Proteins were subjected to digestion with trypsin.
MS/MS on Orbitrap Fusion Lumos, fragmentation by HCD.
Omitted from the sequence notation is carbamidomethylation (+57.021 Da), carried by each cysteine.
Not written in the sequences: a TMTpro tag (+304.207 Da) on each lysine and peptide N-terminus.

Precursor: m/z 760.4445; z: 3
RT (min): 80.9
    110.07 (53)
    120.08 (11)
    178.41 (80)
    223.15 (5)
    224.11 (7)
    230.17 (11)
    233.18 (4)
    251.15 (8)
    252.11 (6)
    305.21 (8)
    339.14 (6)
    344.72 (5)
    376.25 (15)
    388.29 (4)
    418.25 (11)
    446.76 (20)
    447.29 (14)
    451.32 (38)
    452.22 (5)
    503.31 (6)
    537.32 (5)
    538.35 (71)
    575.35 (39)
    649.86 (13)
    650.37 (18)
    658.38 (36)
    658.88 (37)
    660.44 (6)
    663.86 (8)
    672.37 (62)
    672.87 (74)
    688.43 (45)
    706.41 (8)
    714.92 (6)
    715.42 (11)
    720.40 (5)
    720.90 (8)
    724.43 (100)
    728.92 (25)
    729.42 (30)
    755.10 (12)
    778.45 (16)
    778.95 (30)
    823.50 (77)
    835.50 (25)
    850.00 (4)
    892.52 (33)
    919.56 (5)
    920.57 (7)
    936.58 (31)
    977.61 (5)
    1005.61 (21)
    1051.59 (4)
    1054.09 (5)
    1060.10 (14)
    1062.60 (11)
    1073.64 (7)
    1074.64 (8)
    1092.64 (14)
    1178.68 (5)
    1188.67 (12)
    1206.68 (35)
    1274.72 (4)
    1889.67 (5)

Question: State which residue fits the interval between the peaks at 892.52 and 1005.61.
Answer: Peak-to-peak difference 113.09; matches leucine or isoleucine (L/I), residue mass 113.08.

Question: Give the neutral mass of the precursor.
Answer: With 1.00728 as the proton mass, (m/z − 1.00728) × 3 = 2278.312 Da.

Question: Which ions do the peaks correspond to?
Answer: imm H = 110.07 | imm F = 120.08 | internal HL-CO = 223.15 | internal NH-CO = 224.11 | internal HL = 251.15 | internal NH = 252.11 | cleaved tag = 305.21 | internal SNH = 339.14 | b(1) = 376.25 | b(2) = 447.29 | y(1) = 451.32 | internal LSNH = 452.22 | y(6)++ = 537.32 | y(2) = 538.35 | b(3) = 575.35 | a(4) = 660.44 | b(10)-NH3++ = 663.86 | b(10)++ = 672.37 | b(10)++ isotope = 672.87 | b(4) = 688.43 | b(11)-NH3++ = 720.40 | b(11)-NH3++ isotope = 720.90 | y(3) = 724.43 | b(11)++ = 728.92 | b(11)++ isotope = 729.42 | b(12)++ = 778.45 | b(12)++ isotope = 778.95 | y(4) = 823.50 | b(5) = 835.50 | b(6) = 892.52 | y(5)-NH3 = 919.56 | y(5) = 936.58 | a(7) = 977.61 | b(7) = 1005.61 | y(6) = 1073.64 | y(6) isotope = 1074.64 | b(8) = 1092.64 | a(9) = 1178.68 | b(9)-H2O = 1188.67 | b(9) = 1206.68 | y(8) = 1274.72

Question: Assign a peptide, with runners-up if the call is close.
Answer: AAQIFGLSNHLVWSK (prob. 99%)

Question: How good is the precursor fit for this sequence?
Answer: Compared with the calculated m/z (760.4434), the error amounts to +1.5 ppm.

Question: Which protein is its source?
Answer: Bifunctional phosphoribosylaminoimidazole carboxylase/phosphoribosylaminoimidazole succinocarboxamide synthetase (PAICS, P22234), residues 387 to 401.

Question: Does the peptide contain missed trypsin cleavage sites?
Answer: Zero missed sites.

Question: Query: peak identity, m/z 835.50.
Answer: It is b(5) at m/z 835.50: the first 5 residues (AAQIF), charge 1+.